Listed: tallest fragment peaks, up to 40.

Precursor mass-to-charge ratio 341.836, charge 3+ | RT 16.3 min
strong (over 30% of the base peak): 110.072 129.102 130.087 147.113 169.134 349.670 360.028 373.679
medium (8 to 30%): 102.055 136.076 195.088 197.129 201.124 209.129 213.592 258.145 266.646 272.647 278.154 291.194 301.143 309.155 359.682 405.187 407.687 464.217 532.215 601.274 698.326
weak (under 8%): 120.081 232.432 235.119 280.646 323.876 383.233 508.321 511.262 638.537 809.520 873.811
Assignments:
immonium E: 102.055
immonium H: 110.072
y1-18: 129.102
y1-17: 130.087
y1: 147.113
a2: 169.134
internal HG: 195.088
b2: 197.129
internal PH: 235.119
y2: 278.154
b5(2+): 280.646
y5(2+): 301.143
b6(2+): 309.155
y6(2+): 349.670
b7(2+): 373.679
y7-18(2+): 405.187
y4: 464.217
y5: 601.274
y6: 698.326
Proposed sequence: PVEPHGEMK (confidence 0.99)
Modified residues: none
Formula: C44H70N12O14S
Theoretical neutral mass: 1022.4855 Da
Intensity explained: 64%
Measured neutral mass: 1022.486 Da
Order taken from the database: P1-V2

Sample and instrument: Sample from Mus musculus. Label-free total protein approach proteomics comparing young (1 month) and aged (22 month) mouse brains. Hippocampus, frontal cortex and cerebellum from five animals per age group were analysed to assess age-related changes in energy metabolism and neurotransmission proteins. The digestion used trypsin. The fragmentation method was HCD, and the measurements were made on Q Exactive HF.